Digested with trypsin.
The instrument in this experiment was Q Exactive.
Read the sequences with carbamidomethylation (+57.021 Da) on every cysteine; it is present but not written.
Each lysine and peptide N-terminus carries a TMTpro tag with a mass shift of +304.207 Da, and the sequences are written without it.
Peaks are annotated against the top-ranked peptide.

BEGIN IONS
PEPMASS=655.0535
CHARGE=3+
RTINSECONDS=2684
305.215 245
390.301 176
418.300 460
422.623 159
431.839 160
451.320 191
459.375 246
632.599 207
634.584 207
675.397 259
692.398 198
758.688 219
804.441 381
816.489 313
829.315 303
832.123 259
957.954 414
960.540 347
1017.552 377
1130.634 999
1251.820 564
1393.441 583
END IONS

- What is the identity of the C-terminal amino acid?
  That is lysine (K).

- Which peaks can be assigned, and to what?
  451.320 -> y1 +K, 418.300 -> b1 +I, 675.397 -> b3 +QE, 804.441 -> b4 +E, 1017.552 -> b6 +NV, 1130.634 -> b7 +I, 692.398 -> b9++ +PR, 816.489 -> y4-NH3, 390.301 -> a1, 305.215 -> whole tag

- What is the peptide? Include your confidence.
  - IQEENVIPREK (99%)

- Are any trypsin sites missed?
  The sequence shows 1: after R9.

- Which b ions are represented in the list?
  b1, b3, b4, b6, b7 and b9.